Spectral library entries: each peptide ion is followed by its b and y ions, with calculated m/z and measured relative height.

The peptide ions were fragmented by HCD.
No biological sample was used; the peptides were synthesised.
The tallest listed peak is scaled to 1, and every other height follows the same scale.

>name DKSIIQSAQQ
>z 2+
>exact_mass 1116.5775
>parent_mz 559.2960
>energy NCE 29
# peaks
147.076;1.000 y1
244.129;0.143 b2
275.135;0.383 y2
279.168;0.007 b5²⁺
331.161;0.081 b3
343.198;0.039 b6²⁺
346.172;0.097 y3
386.714;0.034 b7²⁺
422.232;0.024 b8²⁺
433.204;0.266 y4
444.245;0.318 b4
486.261;0.023 b9²⁺
557.329;0.376 b5
561.263;0.298 y5
674.347;0.135 y6
685.388;0.256 b6
772.420;0.101 b7
843.457;0.222 b8
874.463;0.017 y8
971.516;0.268 b9

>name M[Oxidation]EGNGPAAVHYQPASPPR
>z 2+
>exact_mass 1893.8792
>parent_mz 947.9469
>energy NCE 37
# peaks
175.119;0.143 y1
272.172;0.056 y2
277.085;0.126 b2
369.224;0.420 y3
456.257;0.148 y4
505.171;0.066 b5
526.767;0.103 y9²⁺
527.294;0.052 y5
576.301;0.056 y10²⁺
611.820;0.049 y11²⁺
624.346;0.882 y6
695.865;0.076 y13²⁺
724.376;0.108 y14²⁺
752.405;0.340 y7
809.908;0.074 y16²⁺
915.468;0.619 y8
980.425;0.046 b10
1052.527;1.000 y9
1151.596;0.454 y10
1222.633;0.265 y11
1293.670;0.107 y12
1390.723;0.254 y13
1447.744;0.133 y14

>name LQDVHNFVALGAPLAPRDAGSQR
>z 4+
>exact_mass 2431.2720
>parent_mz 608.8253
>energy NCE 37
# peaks
175.119;0.228 y1
242.150;0.240 b2
354.177;0.110 b6²⁺
357.177;0.048 b3
389.879;0.096 y11³⁺
390.210;0.072 y3
427.711;0.072 b7²⁺
443.728;0.050 y8²⁺
479.247;0.112 y9²⁺
518.268;0.226 y5
535.789;0.131 y10²⁺
584.315;0.605 y11²⁺
593.304;0.054 b5
619.834;0.112 y12²⁺
633.295;0.039 y6
648.344;1.000 y13²⁺
704.886;0.365 y14²⁺
707.347;0.111 b6
740.405;0.676 y15²⁺
789.939;0.103 y16²⁺
854.416;0.207 b7
863.473;0.088 y17²⁺
920.495;0.085 y18²⁺
953.484;0.069 b8
1024.521;0.121 b9

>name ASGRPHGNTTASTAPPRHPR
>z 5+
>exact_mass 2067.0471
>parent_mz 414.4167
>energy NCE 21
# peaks
159.076;0.301 b2
175.119;0.045 y1
216.098;0.076 b3
253.817;0.088 y6³⁺
340.190;0.081 y9³⁺
380.222;0.643 y6²⁺
389.191;0.146 b8²⁺
415.741;0.411 y7²⁺
466.265;0.506 y8²⁺
469.248;0.166 y13³⁺
469.252;0.166 b5
490.239;0.239 b10²⁺
509.781;1.000 y9²⁺
525.757;0.217 b11²⁺
545.299;0.593 y10²⁺

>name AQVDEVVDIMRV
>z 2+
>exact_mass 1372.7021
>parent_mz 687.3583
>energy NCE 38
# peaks
200.103;1.000 b2
274.187;0.100 y2
299.171;0.121 b3
518.312;0.436 y4
633.339;0.319 y5
732.407;0.454 y6
831.476;0.344 y7
960.518;0.322 y8
1075.545;0.740 y9
1174.614;0.658 y10

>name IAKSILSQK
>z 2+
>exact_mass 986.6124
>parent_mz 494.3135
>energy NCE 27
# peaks
147.113;0.118 y1
185.128;0.213 b2
275.171;0.029 y2
313.223;0.054 b3
362.203;0.168 y3
400.255;0.082 b4
402.253;1.000 y7²⁺
437.771;0.679 y8²⁺
475.287;0.155 y4
513.340;0.064 b5
588.372;0.132 y5
626.424;0.067 b6
675.404;0.768 y6
713.456;0.027 b7
803.499;0.487 y7
841.514;0.053 b8
874.536;0.276 y8

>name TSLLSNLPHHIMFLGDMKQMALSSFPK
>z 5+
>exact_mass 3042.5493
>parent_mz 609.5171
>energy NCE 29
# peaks
147.113;0.163 y1
189.087;0.616 b2
244.166;1.000 y2
283.153;0.068 y5²⁺
302.171;0.231 b3
339.695;0.086 y6²⁺
391.234;0.151 y3
405.228;0.046 b11³⁺
415.255;0.096 b4
448.908;0.042 b12³⁺
478.266;0.262 y4
502.287;0.059 b5
550.796;0.182 b10²⁺
565.298;0.973 y5
567.290;0.126 y15³⁺
568.810;0.150 y10²⁺
607.338;0.448 b11²⁺
634.331;0.421 y11²⁺
672.858;0.382 b12²⁺
678.382;0.526 y6
691.844;0.100 y12²⁺
720.355;0.952 y13²⁺
746.392;0.447 b13²⁺
749.419;0.309 y7
772.388;0.482 y20³⁺
776.897;0.344 y14²⁺
802.935;0.087 b14²⁺
850.431;0.283 y15²⁺
877.108;0.476 y23³⁺
880.460;0.214 y8
888.959;0.096 b16²⁺
914.802;0.105 y24³⁺
1008.518;0.161 y9

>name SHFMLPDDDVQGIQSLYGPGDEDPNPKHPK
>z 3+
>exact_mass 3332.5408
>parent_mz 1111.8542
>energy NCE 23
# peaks
225.098;0.675 b2
244.166;0.095 y2
372.167;0.491 b3
381.224;0.057 y3
409.238;0.137 y7²⁺
503.207;0.322 b4
531.272;0.097 y9²⁺
606.372;0.076 y5
616.291;0.920 b5
617.297;0.230 y11²⁺
665.823;0.120 y12²⁺
671.790;0.042 b12²⁺
694.334;0.204 y13²⁺
775.865;0.091 y14²⁺
817.468;0.354 y7
835.878;0.063 b15²⁺
932.495;0.039 y8
943.398;0.057 b8
973.951;0.053 b17²⁺
1025.005;0.059 y19²⁺
1061.537;0.052 y9
1138.569;0.078 y21²⁺
1253.596;0.067 y23²⁺
1259.047;0.058 b23²⁺
1285.552;0.067 b11
1330.639;0.083 y12
1359.636;1.000 y25²⁺
1387.660;0.207 y13
1455.657;0.074 b13
1481.698;0.208 y27²⁺
1550.723;0.064 y14
1555.232;0.257 y28²⁺

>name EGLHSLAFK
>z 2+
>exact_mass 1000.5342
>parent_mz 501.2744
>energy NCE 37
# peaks
147.113;1.000 y1
187.071;0.230 b2
219.111;0.029 b4²⁺
294.181;0.640 y2
300.155;0.017 b3
351.700;0.340 y6²⁺
365.218;0.302 y3
408.242;0.051 y7²⁺
436.753;0.098 y8²⁺
437.214;0.135 b4
478.302;0.151 y4
524.246;0.164 b5
565.334;0.540 y5
637.330;0.162 b6
702.393;0.310 y6
708.367;0.233 b7
815.477;0.026 y7
855.436;0.039 b8
872.499;0.025 y8

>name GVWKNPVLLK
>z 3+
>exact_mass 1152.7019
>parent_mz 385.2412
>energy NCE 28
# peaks
147.113;0.827 y1
157.097;0.338 b2
187.144;0.020 y3²⁺
260.197;0.491 y2
285.205;0.309 y5²⁺
293.161;0.026 b5²⁺
341.687;0.065 b6²⁺
343.176;0.108 b3
373.281;0.972 y3
406.274;0.149 y7²⁺
471.271;0.260 b4
472.349;0.195 y4
499.313;0.285 y8²⁺
569.402;0.529 y5
585.314;1.000 b5
682.367;0.067 b6
683.445;0.735 y6
811.540;0.236 y7